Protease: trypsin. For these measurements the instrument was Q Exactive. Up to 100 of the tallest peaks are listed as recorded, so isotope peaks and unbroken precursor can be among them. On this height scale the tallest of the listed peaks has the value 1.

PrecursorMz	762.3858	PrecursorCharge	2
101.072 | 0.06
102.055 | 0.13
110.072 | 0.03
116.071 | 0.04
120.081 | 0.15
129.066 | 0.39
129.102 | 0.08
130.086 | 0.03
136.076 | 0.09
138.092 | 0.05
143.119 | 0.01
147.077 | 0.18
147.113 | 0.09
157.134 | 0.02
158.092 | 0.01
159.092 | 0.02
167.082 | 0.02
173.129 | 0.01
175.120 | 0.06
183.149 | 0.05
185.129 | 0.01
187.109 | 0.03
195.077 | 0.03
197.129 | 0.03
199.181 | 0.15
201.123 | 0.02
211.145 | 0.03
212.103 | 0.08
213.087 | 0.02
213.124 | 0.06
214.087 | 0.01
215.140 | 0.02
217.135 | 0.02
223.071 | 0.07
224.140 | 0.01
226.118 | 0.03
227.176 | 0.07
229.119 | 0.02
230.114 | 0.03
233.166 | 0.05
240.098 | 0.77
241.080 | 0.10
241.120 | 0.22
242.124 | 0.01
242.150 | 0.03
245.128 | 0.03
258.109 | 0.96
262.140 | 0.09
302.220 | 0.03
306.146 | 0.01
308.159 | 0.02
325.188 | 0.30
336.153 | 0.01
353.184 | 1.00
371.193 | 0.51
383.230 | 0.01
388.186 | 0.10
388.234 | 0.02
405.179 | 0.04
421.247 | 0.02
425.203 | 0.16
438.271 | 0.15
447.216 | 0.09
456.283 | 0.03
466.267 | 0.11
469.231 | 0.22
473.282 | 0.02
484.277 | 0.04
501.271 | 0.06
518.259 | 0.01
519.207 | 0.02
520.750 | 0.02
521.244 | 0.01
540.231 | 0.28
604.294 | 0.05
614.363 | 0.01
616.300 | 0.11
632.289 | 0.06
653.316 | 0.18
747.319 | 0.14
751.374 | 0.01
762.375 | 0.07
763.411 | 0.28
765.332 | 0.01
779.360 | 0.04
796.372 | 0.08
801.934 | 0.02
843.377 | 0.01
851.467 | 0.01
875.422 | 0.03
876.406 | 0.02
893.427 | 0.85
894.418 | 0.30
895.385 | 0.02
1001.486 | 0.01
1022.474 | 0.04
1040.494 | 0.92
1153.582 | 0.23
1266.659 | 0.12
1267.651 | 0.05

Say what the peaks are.
101.072 is Imm-Q | 102.055 is a1 | 120.081 is Imm-F | 129.102 is y1-H2O | 130.086 is y1-NH3 | 136.076 is Imm-Y | 147.113 is y1 | 199.181 is int(LI-CO) | 201.123 is int(ID-CO) | 213.124 is int(PE[Methyl]-CO) | 217.135 is int(FP-CO) | 227.176 is int(LI) | 229.119 is int(ID) | 230.114 is a2 | 240.098 is b2-H2O | 241.080 is b2-NH3 | 241.120 is int(PE[Methyl]) | 242.124 is int(PE[Methyl]) 13C | 242.150 is int(QL) | 245.128 is int(FP) | 258.109 is b2 | 262.140 is y2 | 353.184 is b3-H2O | 371.193 is b3 | 388.186 is int(FPE[Methyl]) | 425.203 is y3 | 447.216 is y7++ | 456.283 is a4 | 466.267 is b4-H2O | 469.231 is int(PE[Methyl]ID) | 484.277 is b4 | 501.271 is int(IFPE[Methyl]) | 520.750 is y8++ | 540.231 is y4 | 632.289 is int(PE[Methyl]IDY) | 653.316 is y5 | 747.319 is int(PE[Methyl]IDYD) | 796.372 is y6 | 875.422 is y7-H2O | 876.406 is y7-NH3 | 893.427 is y7 | 1022.474 is y8-H2O | 1040.494 is y8 | 1153.582 is y9 | 1266.659 is y10

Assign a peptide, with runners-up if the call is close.
EQLIFPE[Methyl]IDYDK (probable, 90%)

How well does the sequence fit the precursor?
Theory gives m/z 762.3850; the error is then +1.0 ppm.